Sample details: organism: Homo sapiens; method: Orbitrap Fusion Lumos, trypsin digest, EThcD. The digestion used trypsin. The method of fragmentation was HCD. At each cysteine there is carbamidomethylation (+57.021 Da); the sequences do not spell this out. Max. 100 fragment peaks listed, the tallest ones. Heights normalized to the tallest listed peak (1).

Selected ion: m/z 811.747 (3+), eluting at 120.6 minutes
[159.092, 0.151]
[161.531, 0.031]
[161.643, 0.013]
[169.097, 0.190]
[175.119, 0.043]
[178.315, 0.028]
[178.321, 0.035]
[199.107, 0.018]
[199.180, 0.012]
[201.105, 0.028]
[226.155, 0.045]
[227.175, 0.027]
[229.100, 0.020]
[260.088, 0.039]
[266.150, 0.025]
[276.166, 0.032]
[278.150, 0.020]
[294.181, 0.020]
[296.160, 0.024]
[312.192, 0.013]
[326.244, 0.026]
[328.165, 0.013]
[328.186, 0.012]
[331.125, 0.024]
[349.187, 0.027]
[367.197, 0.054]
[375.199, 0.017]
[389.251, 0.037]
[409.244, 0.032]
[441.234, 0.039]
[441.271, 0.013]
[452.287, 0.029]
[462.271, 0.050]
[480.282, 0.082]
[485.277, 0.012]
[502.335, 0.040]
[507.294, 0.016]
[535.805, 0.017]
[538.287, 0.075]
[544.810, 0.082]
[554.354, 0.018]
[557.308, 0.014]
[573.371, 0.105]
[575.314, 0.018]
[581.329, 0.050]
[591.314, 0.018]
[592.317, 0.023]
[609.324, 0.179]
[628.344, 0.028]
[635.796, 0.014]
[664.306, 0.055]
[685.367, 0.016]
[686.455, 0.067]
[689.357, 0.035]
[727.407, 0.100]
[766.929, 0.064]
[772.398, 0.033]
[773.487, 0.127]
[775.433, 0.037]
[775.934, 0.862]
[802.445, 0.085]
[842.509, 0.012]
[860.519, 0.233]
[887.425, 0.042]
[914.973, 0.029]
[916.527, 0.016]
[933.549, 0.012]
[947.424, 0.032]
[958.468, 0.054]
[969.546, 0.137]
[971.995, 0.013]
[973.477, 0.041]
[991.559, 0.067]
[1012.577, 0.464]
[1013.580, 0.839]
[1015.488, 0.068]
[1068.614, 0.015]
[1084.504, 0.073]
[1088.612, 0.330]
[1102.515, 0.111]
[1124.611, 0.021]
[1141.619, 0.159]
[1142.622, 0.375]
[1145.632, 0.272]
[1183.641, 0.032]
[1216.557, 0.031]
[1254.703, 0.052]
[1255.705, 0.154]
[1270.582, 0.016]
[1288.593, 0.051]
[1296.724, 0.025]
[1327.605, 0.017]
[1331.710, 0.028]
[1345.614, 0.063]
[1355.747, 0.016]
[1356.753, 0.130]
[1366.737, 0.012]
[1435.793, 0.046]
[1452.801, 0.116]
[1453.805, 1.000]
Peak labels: 159.092 = imm(W), 175.119 = y1, 260.088 = b3, 276.166 = y2, 331.125 = b4, 389.251 = y3, 502.335 = y4, 535.805 = y10-H2O^2, 544.810 = y10^2, 557.308 = internal PKPYA, 573.371 = y5, 628.344 = internal PKPYAA, 635.796 = b13-H2O^2, 664.306 = b14-H2O^2, 686.455 = y6, 773.487 = y7, 842.509 = y8-H2O, 860.519 = y8, 887.425 = b9, 958.468 = b10, 991.559 = y9, 1015.488 = b11, 1084.504 = b12-H2O, 1088.612 = y10, 1102.515 = b12, 1145.632 = y11, 1270.582 = b13-H2O, 1288.593 = b13, 1327.605 = b14-H2O, 1331.710 = y12, 1345.614 = b14
Ranked matches:
* SGDAPKPYAAGSWGPMSSIALITR (prob. 0.99)
Modified residues: none
Calculated monoisotopic mass: 2432.2158 Da
Share of listed intensity explained: 27%
Backbone bonds with an ion: 17 of 23
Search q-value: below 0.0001
Measured neutral mass: 2432.219 Da
Residues whose order the peaks leave open: S1-D3, P5-A9